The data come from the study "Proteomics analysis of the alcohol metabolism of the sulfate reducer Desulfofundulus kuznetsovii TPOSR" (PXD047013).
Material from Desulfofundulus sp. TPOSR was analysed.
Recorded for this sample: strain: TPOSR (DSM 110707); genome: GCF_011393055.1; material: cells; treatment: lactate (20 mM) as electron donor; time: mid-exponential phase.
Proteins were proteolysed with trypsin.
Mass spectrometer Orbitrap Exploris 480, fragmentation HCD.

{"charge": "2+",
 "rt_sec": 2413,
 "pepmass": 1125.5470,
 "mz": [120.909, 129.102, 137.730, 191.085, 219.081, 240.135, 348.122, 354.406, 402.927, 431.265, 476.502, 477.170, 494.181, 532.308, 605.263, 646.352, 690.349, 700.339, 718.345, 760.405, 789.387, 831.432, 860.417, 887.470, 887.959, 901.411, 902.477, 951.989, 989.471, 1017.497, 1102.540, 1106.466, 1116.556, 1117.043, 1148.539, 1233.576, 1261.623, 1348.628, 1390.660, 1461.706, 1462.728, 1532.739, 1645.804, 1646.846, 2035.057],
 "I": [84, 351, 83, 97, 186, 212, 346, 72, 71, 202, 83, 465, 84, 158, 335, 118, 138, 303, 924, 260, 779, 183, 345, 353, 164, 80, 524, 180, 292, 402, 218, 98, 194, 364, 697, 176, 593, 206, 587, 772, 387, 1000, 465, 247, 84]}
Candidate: SMEEKLAAEIMDAANNTGGAVK [very strong]
Mods: none; Molecular formula: C92H156N26O35S2; Bonds covered: 16 of 21; Observed mass: 2249.079 Da; Residues the ladder does not order: S1-M2, G18-K22
What each peak is: {"431.265": "y_5", "532.308": "y_6", "646.352": "y_7", "760.405": "y_8", "831.432": "y_9", "902.477": "y_10", "1017.497": "y_11", "1148.539": "y_12", "1261.623": "y_13", "1390.660": "y_14", "1461.706": "y_15", "1532.739": "y_16", "1645.804": "y_17", "887.470": "y_18²⁺", "951.989": "y_19²⁺", "219.081": "b_2", "348.122": "b_3", "477.170": "b_4", "605.263": "b_5", "718.345": "b_6", "789.387": "b_7", "860.417": "b_8", "989.471": "b_9", "1102.540": "b_10", "1233.576": "b_11", "1348.628": "b_12", "129.102": "y_1-H2O", "700.339": "b_6-H2O", "901.411": "b_17-H2O²⁺", "191.085": "a_2", "690.349": "a_6", "1116.556": "precursor-H2O²⁺", "1117.043": "precursor-NH3²⁺"}